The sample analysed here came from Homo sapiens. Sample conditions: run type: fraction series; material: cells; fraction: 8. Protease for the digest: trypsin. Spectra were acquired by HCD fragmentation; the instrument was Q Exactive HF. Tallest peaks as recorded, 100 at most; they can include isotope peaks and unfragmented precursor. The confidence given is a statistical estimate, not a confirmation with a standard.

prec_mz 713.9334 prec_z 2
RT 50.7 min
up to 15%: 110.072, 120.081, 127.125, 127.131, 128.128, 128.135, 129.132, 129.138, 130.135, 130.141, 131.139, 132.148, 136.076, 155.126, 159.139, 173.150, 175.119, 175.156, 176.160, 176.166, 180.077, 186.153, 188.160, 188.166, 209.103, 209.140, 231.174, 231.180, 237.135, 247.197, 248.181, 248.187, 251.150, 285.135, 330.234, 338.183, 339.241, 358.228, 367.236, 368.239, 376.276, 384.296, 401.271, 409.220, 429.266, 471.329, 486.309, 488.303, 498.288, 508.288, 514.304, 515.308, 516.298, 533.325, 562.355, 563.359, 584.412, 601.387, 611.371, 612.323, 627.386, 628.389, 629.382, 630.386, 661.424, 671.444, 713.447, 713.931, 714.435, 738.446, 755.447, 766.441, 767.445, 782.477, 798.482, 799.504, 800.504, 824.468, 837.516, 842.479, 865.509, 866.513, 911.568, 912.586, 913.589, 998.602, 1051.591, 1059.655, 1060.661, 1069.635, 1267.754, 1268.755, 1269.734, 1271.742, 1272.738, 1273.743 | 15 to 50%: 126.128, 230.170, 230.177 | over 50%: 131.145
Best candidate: (+229.16)-QASLHVWK(+229.16)
Assignment confidence: 99%
Theoretical neutral mass: 1425.8498 Da; Share of listed intensity explained: 78%; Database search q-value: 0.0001; Taxon: Homo sapiens; Measured neutral mass: 1425.852 Da; Order taken from the database: none
Assignments: 131.145 reporter ion, 126.128 reporter ion, 230.170 intact tag, 110.072 immonium H, 128.135 reporter ion, 131.139 reporter ion, 129.132 reporter ion, 562.355 y2, 129.138 reporter ion, 130.135 reporter ion, 127.131 reporter ion, 766.441 b5, 128.128 reporter ion, 130.141 reporter ion, 376.276 y1, 127.125 reporter ion, 516.298 b3, 629.382 b4, 358.228 b1, 713.931 prec^2+, 661.424 y3, 798.482 y4, 738.446 a5, 330.234 a1, 865.509 b6, 429.266 b2, 601.387 a4, 132.148 reporter ion isotope, 767.445 b5 isotope, 611.371 b4-18, 998.602 y6, 563.359 y2 isotope, 488.303 a3, 714.435 prec^2+ isotope, 401.271 a2, 251.150 internal LH, 630.386 b4 isotope, 1069.635 y7, 498.288 b3-18, 237.135 internal HV, 1051.591 b7, 911.568 y5, 338.183 internal SLH, 409.220 internal ASLH, 231.174 intact tag isotope, 866.513 b6 isotope, 209.140 internal HV-28, 837.516 a6